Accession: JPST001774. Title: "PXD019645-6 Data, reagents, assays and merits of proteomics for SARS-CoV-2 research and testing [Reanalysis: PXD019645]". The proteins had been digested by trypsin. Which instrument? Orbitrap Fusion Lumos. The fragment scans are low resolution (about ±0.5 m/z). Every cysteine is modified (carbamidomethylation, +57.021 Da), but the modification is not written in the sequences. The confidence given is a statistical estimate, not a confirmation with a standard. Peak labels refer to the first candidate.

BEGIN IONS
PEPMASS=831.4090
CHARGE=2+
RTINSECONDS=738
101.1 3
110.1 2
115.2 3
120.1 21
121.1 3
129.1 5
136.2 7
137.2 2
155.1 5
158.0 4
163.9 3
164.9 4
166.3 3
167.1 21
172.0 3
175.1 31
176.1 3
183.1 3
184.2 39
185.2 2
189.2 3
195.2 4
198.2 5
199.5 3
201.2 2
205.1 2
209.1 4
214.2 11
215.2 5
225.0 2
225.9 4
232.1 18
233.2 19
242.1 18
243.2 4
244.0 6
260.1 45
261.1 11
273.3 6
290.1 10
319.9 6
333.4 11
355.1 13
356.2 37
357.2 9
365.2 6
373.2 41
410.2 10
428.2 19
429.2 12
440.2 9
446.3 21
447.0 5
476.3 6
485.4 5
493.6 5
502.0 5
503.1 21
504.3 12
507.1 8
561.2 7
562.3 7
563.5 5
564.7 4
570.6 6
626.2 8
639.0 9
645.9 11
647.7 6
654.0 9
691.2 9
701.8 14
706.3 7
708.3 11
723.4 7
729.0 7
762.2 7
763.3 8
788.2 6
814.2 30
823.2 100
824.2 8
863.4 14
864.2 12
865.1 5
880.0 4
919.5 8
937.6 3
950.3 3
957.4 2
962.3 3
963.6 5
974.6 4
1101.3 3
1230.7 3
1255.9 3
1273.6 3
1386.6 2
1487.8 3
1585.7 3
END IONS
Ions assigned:
* 175.1 = y1
* 290.1 = y2
* 446.3 = y3
* 561.2 = y4
* 708.3 = y5
* 701.8 = y11(2+)
* 260.1 = b2
* 373.2 = b3
* 1487.8 = b12
* 158.0 = y1-NH3
* 428.2 = y3-H2O
* 691.2 = y5-NH3
* 863.4 = y7-NH3
* 242.1 = b2-H2O
* 355.1 = b3-H2O
* 356.2 = b3-NH3
* 503.1 = b4-NH3
* 101.1 = a1
* 232.1 = a2
* 823.2 = precursor-NH3(2+)
* 120.1 = immonium F
* 136.2 = immonium Y
* 357.2 = b3-NH3 13C
Hits:
1) QMLFYVTAFDRDR - confident
PTMs: none; Elemental formula: C75H112N20O21S; Calculated monoisotopic mass: 1660.8032 Da; Backbone bonds with an ion: 7 of 12; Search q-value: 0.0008